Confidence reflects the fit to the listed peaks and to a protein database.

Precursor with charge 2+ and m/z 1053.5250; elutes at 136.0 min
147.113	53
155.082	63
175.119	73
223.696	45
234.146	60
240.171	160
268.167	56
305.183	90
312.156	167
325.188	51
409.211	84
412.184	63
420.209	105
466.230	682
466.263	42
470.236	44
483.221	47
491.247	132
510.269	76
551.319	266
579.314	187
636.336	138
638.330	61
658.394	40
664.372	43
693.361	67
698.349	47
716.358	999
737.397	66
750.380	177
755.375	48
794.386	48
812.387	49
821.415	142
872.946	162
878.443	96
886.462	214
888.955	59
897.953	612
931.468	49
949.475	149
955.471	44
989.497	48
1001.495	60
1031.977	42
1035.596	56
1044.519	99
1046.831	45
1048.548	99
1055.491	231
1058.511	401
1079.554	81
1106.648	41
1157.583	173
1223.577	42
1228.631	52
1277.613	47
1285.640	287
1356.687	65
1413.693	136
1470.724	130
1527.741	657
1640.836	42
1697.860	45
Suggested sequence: (+26)-LGDPGIGGGAGAVGDGLPQADASK (fairly confident, 90%)
PTMs: an acetaldehyde adduct on the N-terminus
Theoretical neutral mass: 2105.0389 Da
Precursor mass error: -1.6 ppm
Share of listed intensity explained: 83%
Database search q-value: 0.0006
Precursor neutral mass: 2105.035 Da
Order not shown by the fragments: L1-G2, P18-Q19
Peak annotations: 147.113 y1, 155.082 int(PG), 234.146 y2, 268.167 int(PGI), 305.183 y3, 312.156 b3, 325.188 int(PGIG), 409.211 b4, 412.184 int(PQAD), 420.209 y4, 466.230 b5, 483.221 int(PQADA), 491.247 y5, 551.319 a6, 579.314 b6, 636.336 b7, 693.361 b8, 698.349 y7-H2O, 716.358 y7, 750.380 b9, 755.375 y18-H2O++, 821.415 b10, 878.443 b11, 886.462 y9, 888.955 y21-H2O++, 897.953 y21++, 931.468 b12-H2O, 949.475 b12, 955.471 y22++, 1001.495 y10, 1044.519 p-H2O++, 1048.548 b13, 1058.511 y11, 1157.583 y12, 1228.631 y13, 1277.613 b16, 1285.640 y14, 1356.687 y15, 1413.693 y16, 1470.724 y17, 1527.741 y18, 1640.836 y19, 1697.860 y20

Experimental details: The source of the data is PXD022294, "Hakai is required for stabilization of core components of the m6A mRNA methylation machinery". Sample: Drosophila melanogaster. Sample details: strain: S2R+; material: cells; genotype: control knockdown (lacZ dsRNA). The peptides result from digestion with trypsin. Note that the data were acquired on Q Exactive Plus with HCD fragmentation.